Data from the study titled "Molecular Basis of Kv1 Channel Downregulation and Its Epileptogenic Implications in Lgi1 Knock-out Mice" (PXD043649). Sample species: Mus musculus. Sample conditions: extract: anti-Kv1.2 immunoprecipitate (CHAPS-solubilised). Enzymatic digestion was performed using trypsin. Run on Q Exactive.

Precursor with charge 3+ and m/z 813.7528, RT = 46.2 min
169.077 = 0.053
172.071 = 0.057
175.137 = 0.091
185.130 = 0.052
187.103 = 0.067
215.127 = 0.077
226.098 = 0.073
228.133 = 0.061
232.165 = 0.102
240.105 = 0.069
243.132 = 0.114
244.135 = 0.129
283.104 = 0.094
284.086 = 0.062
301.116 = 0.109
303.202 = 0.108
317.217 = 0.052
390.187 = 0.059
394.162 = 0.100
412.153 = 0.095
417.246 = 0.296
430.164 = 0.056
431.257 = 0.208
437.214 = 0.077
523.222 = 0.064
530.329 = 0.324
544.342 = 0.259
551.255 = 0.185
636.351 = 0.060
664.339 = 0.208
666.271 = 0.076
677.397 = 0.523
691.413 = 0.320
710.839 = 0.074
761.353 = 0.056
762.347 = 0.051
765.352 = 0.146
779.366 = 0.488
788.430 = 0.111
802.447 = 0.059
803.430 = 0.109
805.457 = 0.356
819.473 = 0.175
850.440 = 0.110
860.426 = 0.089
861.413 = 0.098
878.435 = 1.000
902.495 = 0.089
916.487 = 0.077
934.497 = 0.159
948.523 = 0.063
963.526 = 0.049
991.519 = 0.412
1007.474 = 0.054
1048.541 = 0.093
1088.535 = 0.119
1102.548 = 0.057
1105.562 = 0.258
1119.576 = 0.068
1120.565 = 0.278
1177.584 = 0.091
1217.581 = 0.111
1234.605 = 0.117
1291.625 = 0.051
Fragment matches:
- 437.214: b4
- 551.255: b5 +N
- 664.339: b6 +I
- 779.366: b7 +D
- 390.187: b7^2+
- 878.435: b8 +V
- 991.519: b9 +L
- 1120.565: b10 +E
- 1177.584: b11 +G
- 1234.605: b12 +G
- 761.353: b7-H2O
- 762.347: b7-NH3
- 860.426: b8-H2O
- 861.413: b8-NH3
- 1102.548: b10-H2O
- 1217.581: b12-NH3
- 850.440: a8
- 963.526: a9
Peptide: LGEHNIDVLEGGEQFIDAEKII
Certainty: strong
Cleavages seen: 9 of 21
Measured neutral mass: 2438.237 Da
Stretches of unproven order: L1-H4, E13-I22